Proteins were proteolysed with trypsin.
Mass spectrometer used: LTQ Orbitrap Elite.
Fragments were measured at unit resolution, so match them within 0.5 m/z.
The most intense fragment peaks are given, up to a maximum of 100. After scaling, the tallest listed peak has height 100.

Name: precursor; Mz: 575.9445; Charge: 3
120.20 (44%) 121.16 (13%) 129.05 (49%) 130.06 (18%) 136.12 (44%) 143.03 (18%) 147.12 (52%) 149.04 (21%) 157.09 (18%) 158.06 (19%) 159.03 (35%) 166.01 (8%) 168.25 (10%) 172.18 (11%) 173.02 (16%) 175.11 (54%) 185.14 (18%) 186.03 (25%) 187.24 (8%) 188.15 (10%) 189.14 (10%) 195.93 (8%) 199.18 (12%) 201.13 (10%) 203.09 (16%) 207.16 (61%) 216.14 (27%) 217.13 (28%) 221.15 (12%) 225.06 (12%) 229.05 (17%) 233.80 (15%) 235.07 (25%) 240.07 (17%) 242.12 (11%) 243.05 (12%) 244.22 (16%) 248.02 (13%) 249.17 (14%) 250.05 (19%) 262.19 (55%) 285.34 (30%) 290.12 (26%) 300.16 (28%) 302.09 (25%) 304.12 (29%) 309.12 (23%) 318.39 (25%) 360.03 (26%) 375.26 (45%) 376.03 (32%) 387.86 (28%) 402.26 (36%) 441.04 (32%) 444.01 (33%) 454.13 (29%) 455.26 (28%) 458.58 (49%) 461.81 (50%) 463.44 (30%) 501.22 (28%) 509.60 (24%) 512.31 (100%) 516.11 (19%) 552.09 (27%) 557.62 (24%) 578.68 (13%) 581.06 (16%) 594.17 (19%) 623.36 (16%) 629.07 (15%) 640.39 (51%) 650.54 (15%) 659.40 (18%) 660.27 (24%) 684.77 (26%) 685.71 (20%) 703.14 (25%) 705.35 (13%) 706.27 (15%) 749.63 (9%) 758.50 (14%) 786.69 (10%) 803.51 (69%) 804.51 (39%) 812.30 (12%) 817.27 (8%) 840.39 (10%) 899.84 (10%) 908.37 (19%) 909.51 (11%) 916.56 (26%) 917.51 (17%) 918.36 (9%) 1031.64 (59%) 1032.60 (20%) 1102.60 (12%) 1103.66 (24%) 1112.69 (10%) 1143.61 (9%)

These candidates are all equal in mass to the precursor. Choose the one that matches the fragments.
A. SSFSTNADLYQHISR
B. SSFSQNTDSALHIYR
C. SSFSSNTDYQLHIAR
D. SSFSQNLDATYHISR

Choice A (SSFSTNADLYQHISR). Matched ions (b and y): 16 for A, 3 for B, 4 for C and 7 for D.

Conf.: secure, 99%
Explained peaks:
120.20  imm(F)
136.12  imm(Y)
147.12  a2
157.09  b2-H2O or y1-H2O
175.11  y1 or b2
244.22  y2-H2O
262.19  y2
304.12  b3-H2O
375.26  y3
402.26  y6^2
458.58  y7^2
512.31  y4
552.09  y9^2
623.36  y5-NH3
640.39  y5
659.40  y11^2
703.14  y12^2
803.51  y6
804.51  y6 isotope
916.56  y7
917.51  y7 isotope
1031.64  y8
1032.60  y8 isotope
1102.60  y9